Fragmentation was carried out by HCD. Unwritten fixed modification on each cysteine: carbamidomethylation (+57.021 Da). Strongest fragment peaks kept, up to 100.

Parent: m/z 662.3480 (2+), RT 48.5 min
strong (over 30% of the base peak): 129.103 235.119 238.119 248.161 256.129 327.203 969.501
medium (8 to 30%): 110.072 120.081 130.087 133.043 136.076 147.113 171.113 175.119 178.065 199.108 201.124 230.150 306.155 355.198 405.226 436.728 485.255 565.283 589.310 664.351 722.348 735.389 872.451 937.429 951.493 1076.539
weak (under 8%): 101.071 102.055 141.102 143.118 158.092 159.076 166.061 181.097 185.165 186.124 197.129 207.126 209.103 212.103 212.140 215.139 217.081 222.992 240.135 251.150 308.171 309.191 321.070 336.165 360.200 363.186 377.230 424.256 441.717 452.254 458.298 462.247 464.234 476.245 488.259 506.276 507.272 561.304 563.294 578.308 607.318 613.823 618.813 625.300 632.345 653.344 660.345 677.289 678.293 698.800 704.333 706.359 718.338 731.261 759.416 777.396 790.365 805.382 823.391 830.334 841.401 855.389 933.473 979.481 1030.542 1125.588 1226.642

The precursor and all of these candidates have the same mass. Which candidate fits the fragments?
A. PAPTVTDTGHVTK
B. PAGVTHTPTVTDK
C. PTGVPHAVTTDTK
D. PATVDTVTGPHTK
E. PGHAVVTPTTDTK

C, sequence PTGVPHAVTTDTK. b and y ions matched to peaks: 6 for A, 9 for B, 23 for C, 6 for D and 11 for E.

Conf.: 99%
Ion assignments: 147.113 y1; 248.161 y2; 363.186 y3; 464.234 y4; 565.283 y5; 664.351 y6; 735.389 y7; 872.451 y8; 436.728 y8^2; 969.501 y9; 485.255 y9^2; 1125.588 y11; 563.294 y11^2; 1226.642 y12; 613.823 y12^2; 199.108 b2; 256.129 b3; 355.198 b4; 452.254 b5; 589.310 b6; 660.345 b7; 759.416 b8; 1076.539 b11; 129.103 y1-H2O; 130.087 y1-NH3; 230.150 y2-H2O; 951.493 y9-H2O; 476.245 y9-H2O^2; 181.097 b2-H2O; 238.119 b3-H2O; 171.113 a2; 327.203 a4; 424.256 a5; 653.344 precursor-H2O^2; 159.076 internal-TG; 197.129 internal-VP; 201.124 internal-VT; 207.126 internal-PH-CO; 209.103 internal-HA; 217.081 internal-TD; 235.119 internal-PH; 306.155 internal-PHA; 308.171 internal-HAV; 405.226 internal-VPHA; 506.276 internal-PHAVT; 607.318 internal-PHAVTT; 110.072 imm. H